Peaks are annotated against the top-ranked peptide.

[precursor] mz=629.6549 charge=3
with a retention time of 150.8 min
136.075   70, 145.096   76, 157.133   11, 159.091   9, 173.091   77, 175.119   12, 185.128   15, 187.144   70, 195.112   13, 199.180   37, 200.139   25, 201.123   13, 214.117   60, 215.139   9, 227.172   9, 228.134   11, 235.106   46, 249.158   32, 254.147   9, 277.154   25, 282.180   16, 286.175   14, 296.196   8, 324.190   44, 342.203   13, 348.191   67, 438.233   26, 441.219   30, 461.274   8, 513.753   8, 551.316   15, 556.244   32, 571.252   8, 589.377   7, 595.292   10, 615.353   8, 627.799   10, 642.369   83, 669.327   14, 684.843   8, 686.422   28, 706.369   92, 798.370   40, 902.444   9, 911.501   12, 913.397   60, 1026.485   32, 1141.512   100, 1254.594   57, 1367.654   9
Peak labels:
  175.119 y1
  441.219 y3
  556.244 y4
  669.327 y5
  798.370 y6
  913.397 y7
  1026.485 y8
  1141.512 y9
  571.252 y9^2
  1254.594 y10
  627.799 y10^2
  1367.654 y11
  173.091 b2
  286.175 b3
  615.353 b6-18
  145.096 a2
  157.133 internal AI-28
  185.128 internal AI
  235.106 internal YA
  249.158 internal IY-28
  277.154 internal IY
  342.203 internal LLD
  348.191 internal AIY
  461.274 internal IYAL
  136.075 Imm-Y
Candidate: TAIYALLDLDEIDHER (prob. 99%)
Mods: none | Monoisotopic mass: 1885.9422 Da | Share of listed intensity explained: 58% | Bond coverage: 12 of 15 | Protein's organism: Saccharomyces cerevisiae | Neutral mass: 1885.943 Da | Order not shown by the fragments: T1-A2, Y4-A5, H14-E15

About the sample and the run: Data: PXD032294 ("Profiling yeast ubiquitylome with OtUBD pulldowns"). Sampled organism(s): Saccharomyces cerevisiae. Proteins were cut into peptides with trypsin. MS used: Q Exactive.